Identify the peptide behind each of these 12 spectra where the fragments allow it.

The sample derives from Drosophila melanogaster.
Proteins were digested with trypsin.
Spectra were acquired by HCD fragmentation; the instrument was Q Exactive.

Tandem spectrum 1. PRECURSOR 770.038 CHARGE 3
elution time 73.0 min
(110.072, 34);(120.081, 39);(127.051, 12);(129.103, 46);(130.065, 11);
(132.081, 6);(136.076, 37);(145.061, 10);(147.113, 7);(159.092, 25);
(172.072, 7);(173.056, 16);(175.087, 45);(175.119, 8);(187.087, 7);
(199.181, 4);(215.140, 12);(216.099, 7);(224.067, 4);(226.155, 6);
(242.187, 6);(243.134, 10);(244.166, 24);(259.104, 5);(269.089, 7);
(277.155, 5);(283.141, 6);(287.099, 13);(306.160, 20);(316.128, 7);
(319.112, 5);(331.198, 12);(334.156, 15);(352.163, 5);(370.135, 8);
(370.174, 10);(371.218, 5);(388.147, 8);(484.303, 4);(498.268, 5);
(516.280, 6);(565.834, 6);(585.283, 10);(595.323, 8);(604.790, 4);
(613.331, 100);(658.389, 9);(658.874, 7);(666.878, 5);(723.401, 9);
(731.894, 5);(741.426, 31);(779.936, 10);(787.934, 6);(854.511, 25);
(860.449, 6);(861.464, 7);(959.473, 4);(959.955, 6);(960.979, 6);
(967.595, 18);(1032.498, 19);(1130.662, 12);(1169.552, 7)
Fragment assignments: none made
Putative peptide: none found

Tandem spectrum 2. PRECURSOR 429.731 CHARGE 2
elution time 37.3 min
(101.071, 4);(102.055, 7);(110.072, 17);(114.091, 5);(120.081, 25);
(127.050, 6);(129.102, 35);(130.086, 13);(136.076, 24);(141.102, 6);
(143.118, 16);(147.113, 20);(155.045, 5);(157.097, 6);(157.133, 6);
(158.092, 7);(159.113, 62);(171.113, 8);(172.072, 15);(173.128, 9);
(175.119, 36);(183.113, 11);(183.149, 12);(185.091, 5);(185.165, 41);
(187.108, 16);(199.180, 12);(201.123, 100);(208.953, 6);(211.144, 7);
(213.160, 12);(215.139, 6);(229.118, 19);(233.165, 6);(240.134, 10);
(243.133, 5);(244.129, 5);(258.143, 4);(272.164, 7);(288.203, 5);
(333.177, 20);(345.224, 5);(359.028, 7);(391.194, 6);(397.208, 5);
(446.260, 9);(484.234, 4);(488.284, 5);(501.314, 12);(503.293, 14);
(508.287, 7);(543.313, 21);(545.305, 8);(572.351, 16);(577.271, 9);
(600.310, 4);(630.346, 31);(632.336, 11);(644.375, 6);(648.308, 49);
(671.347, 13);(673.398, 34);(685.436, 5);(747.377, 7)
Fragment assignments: 147.113 -> y_1 +K, 333.177 -> y_3 +GE, 446.260 -> y_4 +L, 543.313 -> y_5 +P, 272.164 -> y_5++, 630.346 -> y_6 +S, 229.118 -> b_2 +DL, 129.102 -> y_1-H2O, 130.086 -> y_1-NH3, 258.143 -> y_2-H2O, 201.123 -> a_2, 397.208 -> internal-PLGE, 102.055 -> imm(E)
Putative peptide: DLSPLGEK (85%); or another sequence or form (15%)
Calculated mass: 857.4494 Da
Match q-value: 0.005

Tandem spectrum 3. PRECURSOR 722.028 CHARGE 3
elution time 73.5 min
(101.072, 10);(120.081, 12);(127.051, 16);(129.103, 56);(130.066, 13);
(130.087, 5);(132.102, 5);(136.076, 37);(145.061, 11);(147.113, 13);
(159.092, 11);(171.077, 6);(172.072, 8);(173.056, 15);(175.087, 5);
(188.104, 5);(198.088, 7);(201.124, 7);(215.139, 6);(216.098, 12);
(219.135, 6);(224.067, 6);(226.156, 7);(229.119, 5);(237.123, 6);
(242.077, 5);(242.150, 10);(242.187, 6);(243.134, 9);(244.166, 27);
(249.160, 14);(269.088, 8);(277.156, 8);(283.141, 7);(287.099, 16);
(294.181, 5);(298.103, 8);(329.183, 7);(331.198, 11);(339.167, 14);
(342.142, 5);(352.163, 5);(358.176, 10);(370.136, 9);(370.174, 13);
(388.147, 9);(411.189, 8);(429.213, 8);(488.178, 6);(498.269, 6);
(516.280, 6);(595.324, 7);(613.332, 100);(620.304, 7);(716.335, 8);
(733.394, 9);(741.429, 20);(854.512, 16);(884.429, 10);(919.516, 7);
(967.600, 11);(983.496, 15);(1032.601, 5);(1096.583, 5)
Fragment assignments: none made
Putative peptide: not identified

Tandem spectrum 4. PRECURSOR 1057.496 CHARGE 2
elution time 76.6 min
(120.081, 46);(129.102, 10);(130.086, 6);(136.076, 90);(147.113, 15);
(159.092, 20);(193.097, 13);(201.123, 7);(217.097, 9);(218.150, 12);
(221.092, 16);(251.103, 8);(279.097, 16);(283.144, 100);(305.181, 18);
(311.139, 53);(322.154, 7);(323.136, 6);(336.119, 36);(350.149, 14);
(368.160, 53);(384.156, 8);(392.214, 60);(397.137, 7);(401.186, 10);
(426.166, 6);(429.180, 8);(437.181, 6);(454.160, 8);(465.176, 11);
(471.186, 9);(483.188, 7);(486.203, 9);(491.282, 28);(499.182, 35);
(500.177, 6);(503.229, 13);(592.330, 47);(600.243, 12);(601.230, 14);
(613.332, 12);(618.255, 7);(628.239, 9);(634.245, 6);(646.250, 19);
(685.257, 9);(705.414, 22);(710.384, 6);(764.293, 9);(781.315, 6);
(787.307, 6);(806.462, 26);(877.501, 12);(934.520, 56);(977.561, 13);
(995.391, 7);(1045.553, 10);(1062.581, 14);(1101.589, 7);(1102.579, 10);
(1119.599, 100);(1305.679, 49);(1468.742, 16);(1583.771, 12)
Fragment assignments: none made
Putative peptide: none found

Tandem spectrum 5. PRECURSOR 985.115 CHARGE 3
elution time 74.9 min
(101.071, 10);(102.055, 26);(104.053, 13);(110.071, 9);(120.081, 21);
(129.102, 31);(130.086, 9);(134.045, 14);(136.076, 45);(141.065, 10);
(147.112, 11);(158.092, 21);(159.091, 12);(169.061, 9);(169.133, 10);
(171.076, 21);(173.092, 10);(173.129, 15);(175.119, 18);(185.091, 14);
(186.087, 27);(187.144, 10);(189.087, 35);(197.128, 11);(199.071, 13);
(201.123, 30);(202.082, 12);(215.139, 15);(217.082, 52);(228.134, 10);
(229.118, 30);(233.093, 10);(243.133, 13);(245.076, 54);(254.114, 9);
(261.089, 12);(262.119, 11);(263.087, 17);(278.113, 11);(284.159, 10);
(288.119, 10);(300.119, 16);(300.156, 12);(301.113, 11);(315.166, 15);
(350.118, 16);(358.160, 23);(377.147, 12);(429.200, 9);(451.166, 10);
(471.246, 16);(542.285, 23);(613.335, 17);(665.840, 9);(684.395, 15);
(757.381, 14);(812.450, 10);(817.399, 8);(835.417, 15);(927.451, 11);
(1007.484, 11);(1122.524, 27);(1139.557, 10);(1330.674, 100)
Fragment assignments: none made
Putative peptide: none found

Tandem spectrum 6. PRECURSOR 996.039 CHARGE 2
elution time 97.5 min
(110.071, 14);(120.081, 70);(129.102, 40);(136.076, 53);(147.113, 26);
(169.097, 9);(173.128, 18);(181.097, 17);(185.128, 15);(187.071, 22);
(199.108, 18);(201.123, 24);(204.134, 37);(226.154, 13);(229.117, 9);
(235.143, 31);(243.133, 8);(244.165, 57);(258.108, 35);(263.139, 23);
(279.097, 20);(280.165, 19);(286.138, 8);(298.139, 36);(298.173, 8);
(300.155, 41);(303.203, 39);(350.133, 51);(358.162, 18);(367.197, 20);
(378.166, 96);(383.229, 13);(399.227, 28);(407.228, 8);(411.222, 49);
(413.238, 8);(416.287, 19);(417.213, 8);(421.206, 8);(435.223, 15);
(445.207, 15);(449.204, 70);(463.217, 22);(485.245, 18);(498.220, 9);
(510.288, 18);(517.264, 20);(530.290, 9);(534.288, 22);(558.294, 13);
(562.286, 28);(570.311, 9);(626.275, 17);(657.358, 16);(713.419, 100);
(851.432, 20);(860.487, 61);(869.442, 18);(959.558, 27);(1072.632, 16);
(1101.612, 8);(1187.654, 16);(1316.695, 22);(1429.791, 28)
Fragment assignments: none made
Putative peptide: no reliable match

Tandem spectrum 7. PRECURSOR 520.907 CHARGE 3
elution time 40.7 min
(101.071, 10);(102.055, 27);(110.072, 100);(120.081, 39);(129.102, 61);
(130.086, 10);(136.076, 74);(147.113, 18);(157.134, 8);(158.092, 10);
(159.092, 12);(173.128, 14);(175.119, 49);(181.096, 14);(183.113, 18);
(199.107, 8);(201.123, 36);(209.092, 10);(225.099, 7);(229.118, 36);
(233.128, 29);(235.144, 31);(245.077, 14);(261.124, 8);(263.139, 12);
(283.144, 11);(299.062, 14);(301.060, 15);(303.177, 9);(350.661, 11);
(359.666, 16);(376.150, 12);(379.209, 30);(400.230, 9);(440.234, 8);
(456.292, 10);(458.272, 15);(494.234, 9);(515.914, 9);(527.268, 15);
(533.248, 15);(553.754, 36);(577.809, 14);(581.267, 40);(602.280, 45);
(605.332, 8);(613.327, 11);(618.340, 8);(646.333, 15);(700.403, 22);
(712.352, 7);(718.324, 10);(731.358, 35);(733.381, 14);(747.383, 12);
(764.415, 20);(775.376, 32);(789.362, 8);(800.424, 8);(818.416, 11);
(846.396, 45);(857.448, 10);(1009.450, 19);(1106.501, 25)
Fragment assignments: none made
Putative peptide: no reliable match

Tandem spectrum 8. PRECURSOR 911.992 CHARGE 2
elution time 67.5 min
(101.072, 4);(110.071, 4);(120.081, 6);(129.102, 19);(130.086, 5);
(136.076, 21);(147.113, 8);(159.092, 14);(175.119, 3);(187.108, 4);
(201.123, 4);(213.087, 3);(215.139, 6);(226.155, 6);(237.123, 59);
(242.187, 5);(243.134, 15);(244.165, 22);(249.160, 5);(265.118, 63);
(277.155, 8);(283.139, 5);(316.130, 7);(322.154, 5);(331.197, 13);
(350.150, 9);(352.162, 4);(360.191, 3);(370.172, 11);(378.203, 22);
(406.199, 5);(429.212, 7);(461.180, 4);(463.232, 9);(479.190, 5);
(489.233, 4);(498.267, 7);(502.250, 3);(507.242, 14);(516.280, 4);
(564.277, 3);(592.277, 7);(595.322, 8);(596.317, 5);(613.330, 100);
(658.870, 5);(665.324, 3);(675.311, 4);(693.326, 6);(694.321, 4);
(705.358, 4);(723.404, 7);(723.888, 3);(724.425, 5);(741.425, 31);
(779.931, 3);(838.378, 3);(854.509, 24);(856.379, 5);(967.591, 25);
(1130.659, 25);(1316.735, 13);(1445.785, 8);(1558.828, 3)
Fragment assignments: none made
Putative peptide: no peptide assigned

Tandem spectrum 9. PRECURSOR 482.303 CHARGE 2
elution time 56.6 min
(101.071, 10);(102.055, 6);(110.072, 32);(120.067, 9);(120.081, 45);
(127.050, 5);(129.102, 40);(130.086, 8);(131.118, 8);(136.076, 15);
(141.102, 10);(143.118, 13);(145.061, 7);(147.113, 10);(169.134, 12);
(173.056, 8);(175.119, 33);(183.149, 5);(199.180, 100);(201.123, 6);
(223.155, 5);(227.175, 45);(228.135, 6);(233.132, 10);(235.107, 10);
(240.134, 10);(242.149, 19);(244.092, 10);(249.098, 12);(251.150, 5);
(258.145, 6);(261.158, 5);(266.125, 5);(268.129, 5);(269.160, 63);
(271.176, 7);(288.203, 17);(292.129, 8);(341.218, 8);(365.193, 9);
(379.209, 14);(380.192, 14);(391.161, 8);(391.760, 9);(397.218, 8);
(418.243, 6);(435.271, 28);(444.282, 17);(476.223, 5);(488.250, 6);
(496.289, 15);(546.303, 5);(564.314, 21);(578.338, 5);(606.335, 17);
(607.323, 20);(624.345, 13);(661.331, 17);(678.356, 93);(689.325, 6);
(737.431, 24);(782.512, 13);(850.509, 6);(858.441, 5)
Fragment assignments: 147.113 -> y_1 +K, 624.345 -> y_5, 737.431 -> y_6 +I, 850.509 -> y_7 +L, 227.175 -> b_2 +LL, 129.102 -> y_1-H2O, 130.086 -> y_1-NH3, 606.335 -> y_5-H2O, 607.323 -> y_5-NH3, 199.180 -> a_2, 136.076 -> imm(Y)
Putative peptide: LLIYRASK (70%); or another sequence or form (30%)

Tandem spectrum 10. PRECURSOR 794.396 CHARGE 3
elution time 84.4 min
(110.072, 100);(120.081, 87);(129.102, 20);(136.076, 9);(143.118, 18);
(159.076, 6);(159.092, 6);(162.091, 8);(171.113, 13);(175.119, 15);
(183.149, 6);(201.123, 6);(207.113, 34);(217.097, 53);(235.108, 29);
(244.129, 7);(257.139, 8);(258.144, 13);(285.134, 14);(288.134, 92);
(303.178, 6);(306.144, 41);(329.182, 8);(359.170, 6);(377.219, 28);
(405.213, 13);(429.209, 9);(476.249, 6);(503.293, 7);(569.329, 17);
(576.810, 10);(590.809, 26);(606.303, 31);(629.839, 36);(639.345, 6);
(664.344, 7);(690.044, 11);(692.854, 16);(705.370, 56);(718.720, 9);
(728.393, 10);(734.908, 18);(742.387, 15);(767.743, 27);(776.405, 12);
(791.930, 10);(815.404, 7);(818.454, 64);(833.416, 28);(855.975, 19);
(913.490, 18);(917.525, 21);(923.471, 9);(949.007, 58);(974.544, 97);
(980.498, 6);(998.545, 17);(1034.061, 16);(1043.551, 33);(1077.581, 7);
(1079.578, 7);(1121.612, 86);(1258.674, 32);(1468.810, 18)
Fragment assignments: none made
Putative peptide: no peptide assigned

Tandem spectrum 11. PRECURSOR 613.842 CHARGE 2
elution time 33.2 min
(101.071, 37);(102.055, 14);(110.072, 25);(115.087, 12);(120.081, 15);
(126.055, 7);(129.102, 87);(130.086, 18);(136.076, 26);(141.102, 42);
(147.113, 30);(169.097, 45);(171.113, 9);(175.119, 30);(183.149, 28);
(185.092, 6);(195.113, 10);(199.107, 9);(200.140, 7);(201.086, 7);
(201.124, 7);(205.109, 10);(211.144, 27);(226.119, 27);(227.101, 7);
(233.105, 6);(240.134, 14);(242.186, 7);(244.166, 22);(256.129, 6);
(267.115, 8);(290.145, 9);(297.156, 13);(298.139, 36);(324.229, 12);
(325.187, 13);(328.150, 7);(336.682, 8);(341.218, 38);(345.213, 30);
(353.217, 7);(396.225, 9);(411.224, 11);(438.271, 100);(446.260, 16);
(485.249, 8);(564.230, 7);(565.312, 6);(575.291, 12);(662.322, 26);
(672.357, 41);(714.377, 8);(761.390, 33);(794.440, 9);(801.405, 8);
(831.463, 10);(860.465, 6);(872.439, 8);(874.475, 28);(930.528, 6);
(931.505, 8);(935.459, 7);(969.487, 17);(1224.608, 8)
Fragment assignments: 175.119 -> y_1 +R, 575.291 -> y_5, 662.322 -> y_6 +S, 761.390 -> y_7 +V, 874.475 -> y_8 +I, 240.134 -> b_3 +AAP, 353.217 -> b_4 +I, 115.087 -> a_2, 101.071 -> imm(Q)
Putative peptide: AAPIIVSGSQQR (85%); or another sequence or form (15%)
Calculated mass: 1225.6779 Da
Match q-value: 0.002
Species: Drosophila melanogaster

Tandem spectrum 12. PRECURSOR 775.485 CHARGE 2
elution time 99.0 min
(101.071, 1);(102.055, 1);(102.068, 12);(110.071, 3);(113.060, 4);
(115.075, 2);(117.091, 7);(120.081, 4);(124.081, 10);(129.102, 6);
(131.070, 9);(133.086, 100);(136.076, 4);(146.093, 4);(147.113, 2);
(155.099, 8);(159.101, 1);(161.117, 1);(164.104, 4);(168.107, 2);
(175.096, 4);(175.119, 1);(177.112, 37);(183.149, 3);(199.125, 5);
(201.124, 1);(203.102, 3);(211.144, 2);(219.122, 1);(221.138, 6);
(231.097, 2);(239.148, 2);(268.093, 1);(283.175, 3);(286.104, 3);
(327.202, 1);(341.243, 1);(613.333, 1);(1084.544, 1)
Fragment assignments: none made
Putative peptide: none found